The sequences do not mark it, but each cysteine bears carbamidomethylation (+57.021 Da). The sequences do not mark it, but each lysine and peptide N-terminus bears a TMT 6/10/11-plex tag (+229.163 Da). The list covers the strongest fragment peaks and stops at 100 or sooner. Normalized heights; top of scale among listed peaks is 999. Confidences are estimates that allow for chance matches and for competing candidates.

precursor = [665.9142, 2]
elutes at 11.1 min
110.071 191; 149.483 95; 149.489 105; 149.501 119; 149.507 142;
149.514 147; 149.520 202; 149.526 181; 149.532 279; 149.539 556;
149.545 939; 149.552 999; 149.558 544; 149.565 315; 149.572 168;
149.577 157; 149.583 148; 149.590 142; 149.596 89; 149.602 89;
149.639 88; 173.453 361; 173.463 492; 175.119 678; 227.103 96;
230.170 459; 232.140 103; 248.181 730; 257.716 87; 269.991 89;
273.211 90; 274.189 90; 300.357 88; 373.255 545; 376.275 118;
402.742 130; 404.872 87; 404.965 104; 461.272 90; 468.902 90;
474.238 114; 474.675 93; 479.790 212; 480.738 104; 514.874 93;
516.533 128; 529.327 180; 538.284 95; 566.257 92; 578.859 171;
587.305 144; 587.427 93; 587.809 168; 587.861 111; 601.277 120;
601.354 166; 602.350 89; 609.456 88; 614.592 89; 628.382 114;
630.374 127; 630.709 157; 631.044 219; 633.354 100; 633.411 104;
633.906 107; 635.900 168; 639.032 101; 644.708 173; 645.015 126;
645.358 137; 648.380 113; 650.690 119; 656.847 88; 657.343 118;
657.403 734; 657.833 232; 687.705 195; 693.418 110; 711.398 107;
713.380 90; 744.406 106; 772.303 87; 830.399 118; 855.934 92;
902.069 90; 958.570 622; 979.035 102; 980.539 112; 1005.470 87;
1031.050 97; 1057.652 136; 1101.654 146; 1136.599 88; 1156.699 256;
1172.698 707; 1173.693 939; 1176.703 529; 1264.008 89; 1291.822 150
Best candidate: KQQDVVR (confidence 65%); other (confidence 35%)
Peaks accounted for:
  175.119 y1
  230.170 tag ion
  274.189 y2
  373.255 y3
  479.790 b4^2+
  529.327 b5^2+
  578.859 b6^2+
  587.427 b1
  657.403 prec-17^2+
  744.406 y6
  958.570 b4
  1057.652 b5
  1156.699 b6

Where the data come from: The sample derives from Homo sapiens. The sample: material: sperm from semen; clinical group: normal. The proteins had been digested by trypsin. Spectra were recorded on Orbitrap Fusion using HCD fragmentation.